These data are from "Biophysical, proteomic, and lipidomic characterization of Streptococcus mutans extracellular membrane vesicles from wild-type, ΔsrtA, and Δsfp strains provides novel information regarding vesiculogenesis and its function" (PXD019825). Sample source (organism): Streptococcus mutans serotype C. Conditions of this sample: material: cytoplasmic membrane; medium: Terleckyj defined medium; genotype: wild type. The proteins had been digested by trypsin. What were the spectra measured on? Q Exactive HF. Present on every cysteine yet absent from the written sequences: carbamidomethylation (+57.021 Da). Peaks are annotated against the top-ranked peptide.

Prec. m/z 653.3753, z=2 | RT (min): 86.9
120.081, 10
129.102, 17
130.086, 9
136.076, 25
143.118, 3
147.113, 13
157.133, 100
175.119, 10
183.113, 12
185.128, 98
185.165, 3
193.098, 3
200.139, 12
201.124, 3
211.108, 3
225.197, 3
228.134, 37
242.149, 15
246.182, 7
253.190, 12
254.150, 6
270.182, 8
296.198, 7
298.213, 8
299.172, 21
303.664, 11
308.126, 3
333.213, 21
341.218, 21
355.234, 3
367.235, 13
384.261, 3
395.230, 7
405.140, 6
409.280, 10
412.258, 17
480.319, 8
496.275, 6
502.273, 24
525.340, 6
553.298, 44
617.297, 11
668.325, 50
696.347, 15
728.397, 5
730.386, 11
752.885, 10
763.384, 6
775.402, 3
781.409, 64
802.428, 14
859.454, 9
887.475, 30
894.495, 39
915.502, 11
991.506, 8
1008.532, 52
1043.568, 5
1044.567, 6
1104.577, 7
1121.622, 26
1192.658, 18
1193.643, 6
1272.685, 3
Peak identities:
157.133  a2
185.128  b2
781.409  y7
1008.532  y9
668.325  y6
553.298  y5
894.495  y8
228.134  int LN
1121.622  y10
136.076  Y immonium
341.218  int LNL
333.213  y3
299.172  int ALN
1192.658  y11
129.102  y1-H2O
412.258  b4
147.113  y1
200.139  int LN-CO
130.086  y1-NH3
991.506  y9-NH3
298.213  b3
246.182  y2
395.230  b4-NH3
525.340  b5
496.275  y4
308.126  int GYS
384.261  a4
Top hit: IALNLLDGYSVK - confident, 99%
Modifications: none | Formula: C60H100N14O18 | Error: +1.6 ppm | Share of listed intensity explained: 69% | Backbone bonds with an ion: 11 of 11 | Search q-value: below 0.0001 | Source protein: Glycosyltransferase family 4 protein (IGS65_000795, A0AAX1K3J6) | Protein positions: 158-169